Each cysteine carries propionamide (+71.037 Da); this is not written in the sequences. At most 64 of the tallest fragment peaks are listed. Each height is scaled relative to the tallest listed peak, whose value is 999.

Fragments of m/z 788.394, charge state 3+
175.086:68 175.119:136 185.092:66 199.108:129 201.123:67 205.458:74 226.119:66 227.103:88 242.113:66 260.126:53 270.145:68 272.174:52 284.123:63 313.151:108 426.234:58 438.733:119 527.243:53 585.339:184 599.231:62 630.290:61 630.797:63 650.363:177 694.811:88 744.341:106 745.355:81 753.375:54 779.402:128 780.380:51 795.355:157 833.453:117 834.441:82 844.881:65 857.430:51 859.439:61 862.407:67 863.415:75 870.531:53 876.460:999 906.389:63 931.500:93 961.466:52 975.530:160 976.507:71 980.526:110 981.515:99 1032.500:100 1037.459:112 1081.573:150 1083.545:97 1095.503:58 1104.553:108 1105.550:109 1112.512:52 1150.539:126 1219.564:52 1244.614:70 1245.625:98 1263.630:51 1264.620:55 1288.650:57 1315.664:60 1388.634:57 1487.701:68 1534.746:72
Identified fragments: 175.119 (y1), 650.363 (y5), 779.402 (y6), 876.460 (y7), 438.733 (y7²⁺), 975.530 (y8), 1104.553 (y9), 1534.746 (y13), 199.108 (b2), 270.145 (b3), 527.243 (b5), 1112.512 (b10), 630.290 (b11²⁺), 1388.634 (b12), 694.811 (b12²⁺), 1487.701 (b13), 744.341 (b13²⁺), 859.439 (y7-NH3), 227.103 (internal-PE), 284.123 (internal-PAD), 630.797 (b11²⁺ iso1), 1105.550 (y9 iso1)
Proposed sequence: TPAQECKPADFEVPETFLNR
Conf.: probable, 90%
Calculated monoisotopic mass: 2362.1263 Da; Bonds covered: 11 of 19; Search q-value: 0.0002; Protein match: Nucleolar protein 9 (NOP9, Q86U38); Protein positions: 237-256; Protein's organism: Homo sapiens; Neutral mass: 2362.160 Da

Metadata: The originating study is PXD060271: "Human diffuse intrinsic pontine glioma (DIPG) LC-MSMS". organism=Homo sapiens. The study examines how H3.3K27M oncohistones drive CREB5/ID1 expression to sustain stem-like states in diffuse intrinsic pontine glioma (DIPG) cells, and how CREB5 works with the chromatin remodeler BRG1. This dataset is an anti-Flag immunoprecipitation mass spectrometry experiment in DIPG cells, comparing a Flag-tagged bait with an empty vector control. Cleaved with trypsin. Mass spectrometer: Q Exactive HF. Fragmentation method: HCD.